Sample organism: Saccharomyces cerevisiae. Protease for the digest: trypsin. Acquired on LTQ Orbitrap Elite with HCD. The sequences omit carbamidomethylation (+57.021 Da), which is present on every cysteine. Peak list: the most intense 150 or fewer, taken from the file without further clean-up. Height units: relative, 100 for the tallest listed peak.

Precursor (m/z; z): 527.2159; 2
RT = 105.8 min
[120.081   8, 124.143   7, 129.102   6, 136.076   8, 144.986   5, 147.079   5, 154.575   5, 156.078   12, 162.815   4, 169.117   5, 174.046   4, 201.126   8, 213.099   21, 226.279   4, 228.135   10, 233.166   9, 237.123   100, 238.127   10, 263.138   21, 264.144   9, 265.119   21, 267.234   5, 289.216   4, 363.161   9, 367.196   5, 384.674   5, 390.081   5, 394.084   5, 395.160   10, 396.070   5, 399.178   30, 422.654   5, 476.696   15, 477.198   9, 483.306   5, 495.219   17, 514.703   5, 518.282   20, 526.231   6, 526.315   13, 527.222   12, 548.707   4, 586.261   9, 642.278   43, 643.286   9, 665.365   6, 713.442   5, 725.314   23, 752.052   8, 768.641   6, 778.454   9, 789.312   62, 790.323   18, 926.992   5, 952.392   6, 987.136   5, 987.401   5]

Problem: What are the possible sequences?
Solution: TYM(+15.99)GWWGH
Confidence in the match: 99%

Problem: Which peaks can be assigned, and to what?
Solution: a2 at 237.123, y6 at 789.312, y5 at 642.278, y3 at 399.178, y6-CH4SO at 725.314, y2 at 213.099, b2 at 265.119, parent-CH4SO^2 at 495.219, y7^2 at 476.696, y1 at 156.078, y6^2 at 395.160, a2+i at 238.127, y6-CH4SO^2 at 363.161, y7^2+i at 477.198, y5+i at 643.286, immonium Y at 136.076, y7 at 952.392

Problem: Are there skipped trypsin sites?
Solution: No, none.

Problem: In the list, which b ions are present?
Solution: b2.

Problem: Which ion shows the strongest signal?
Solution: The peak at m/z 237.123 belongs to a2, i.e. the first 2 residues (TY), charge 1+, minus CO.